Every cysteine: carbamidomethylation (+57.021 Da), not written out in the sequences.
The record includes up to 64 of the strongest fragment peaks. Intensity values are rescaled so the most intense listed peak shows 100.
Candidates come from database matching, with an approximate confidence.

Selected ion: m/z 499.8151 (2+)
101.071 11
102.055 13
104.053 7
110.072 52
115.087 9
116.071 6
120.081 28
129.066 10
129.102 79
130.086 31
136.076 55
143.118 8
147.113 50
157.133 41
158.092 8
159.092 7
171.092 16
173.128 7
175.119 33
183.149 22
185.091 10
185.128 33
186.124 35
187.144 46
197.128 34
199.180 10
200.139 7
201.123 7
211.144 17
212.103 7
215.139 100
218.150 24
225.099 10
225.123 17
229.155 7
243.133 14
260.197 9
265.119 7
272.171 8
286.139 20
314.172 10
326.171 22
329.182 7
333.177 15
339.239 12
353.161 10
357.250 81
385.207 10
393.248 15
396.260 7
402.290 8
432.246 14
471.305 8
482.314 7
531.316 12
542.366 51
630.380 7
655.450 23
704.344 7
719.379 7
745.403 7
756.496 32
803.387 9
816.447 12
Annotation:
- y(1)+ +K, 147.11
- y(2)+ +I, 260.20
- y(3)+ +P, 357.25
- y(5)+ +GK, 542.37
- y(6)+ +L, 655.45
- y(7)+ +T, 756.50
- b(2)+ +EL, 243.13
- y(1)-H2O+, 129.10
- y(1)-NH3+, 130.09
- y(3)-H2O+, 339.24
- b(2)-H2O+, 225.12
- b(3)-H2O+, 326.17
- a(1)+, 102.06
- a(2)+, 215.14
- internal-LGKP, 396.26
Candidate: ELTLGKPIK - firm
Modified residues: none; Molecular formula: C46H83N11O13; Theoretical neutral mass: 997.6172 Da; Mass error: -1.5 ppm; Intensity explained: 41%; Protein: Probable endonuclease LCL3 (NCU02134, Q7SE42); Taxon: Neurospora crassa; Observed mass: 997.616 Da; Stretches of unproven order: E1-L2, G5-K6

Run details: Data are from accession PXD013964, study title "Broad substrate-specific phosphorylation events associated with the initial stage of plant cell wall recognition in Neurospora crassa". In terms of species, the sample is from Neurospora crassa. The sample: strain: FGSC 2489; genotype: wild type; medium: Vogel's salts, pre-grown on 2% sucrose; treatment: glucomannodextrins; dose: 2 mM; time: 2 minute. The enzyme used for digestion was trypsin. The peptides were measured on Q Exactive.